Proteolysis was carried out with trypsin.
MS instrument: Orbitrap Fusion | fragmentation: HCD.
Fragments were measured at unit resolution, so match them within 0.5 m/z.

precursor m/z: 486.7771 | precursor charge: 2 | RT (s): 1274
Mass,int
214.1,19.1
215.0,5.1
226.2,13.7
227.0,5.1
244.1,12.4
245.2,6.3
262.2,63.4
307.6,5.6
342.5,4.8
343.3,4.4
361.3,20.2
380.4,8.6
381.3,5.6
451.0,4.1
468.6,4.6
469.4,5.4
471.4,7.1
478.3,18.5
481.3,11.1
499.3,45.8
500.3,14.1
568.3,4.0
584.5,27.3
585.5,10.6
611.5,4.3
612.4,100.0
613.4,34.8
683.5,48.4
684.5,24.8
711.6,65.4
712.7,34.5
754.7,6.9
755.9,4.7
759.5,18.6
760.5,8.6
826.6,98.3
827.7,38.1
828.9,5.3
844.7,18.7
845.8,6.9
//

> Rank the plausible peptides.
GRPSTIVDK (prob. 99%)

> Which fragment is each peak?
214.1	b2+
244.1	y2-H2O+
262.2	y2+
361.3	y3+
380.4	y7++ or b4-H2O+
471.4	a5+
481.3	b5-H2O+
499.3	b5+
500.3	b5+ isotope
584.5	a6+
612.4	b6+
613.4	b6+ isotope
711.6	b7+
712.7	b7+ isotope
759.5	y7+
760.5	y7+ isotope
826.6	b8+
827.7	b8+ isotope

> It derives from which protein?
Acetyl-CoA acetyltransferase 2 (ACCT2, Q8S4Y1), residues 218 to 226 (other genes whose proteins hold it: 2).